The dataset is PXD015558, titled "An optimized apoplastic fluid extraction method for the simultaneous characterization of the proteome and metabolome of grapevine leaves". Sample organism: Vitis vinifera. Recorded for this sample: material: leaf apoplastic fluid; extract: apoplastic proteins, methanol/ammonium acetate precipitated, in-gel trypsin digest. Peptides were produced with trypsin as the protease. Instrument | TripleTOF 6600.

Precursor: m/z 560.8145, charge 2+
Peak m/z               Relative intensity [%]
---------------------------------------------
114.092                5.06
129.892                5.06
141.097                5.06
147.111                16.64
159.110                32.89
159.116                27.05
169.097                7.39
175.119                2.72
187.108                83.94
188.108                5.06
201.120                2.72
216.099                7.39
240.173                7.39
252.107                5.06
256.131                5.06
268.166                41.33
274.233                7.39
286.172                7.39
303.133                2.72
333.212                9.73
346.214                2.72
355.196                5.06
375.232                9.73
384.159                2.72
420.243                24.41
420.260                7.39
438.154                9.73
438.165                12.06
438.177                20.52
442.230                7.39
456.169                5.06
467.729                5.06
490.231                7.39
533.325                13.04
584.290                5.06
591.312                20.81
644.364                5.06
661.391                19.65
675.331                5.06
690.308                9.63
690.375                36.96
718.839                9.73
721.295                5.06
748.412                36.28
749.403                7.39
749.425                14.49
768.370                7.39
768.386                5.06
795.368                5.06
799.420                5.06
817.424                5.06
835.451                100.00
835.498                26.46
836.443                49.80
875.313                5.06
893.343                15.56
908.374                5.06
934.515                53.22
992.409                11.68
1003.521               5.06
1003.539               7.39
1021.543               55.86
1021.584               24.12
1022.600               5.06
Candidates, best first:
#1 VSVSSQISSVK (99%)
Mods: none | Formula: C47H85N13O18 | Mass error: +0.8 ppm | Explained intensity: 63% | Bonds covered: 9 of 10 | Measured neutral mass: 1119.614 Da | Order not shown by the fragments: S9-V10
Marked peaks: 147.111 (y1+), 333.212 (y3+), 420.243 (y4+), 533.325 (y5+), 661.391 (y6+), 748.412 (y7+), 835.451 (y8+), 934.515 (y9+), 1021.543 (y10+), 187.108 (b2+), 286.172 (b3+), 644.364 (y6-NH3+), 817.424 (y8-H2O+), 1003.539 (y10-H2O+), 169.097 (b2-H2O+), 268.166 (b3-H2O+), 355.196 (b4-H2O+), 442.230 (b5-H2O+), 159.110 (a2+), 201.120 (internal-IS), 216.099 (internal-SQ), 303.133 (internal-SSQ), 188.108 (b2+ M+1), 749.403 (y7+ M+1), 749.425 (y7+ M+1), 836.443 (y8+ M+1)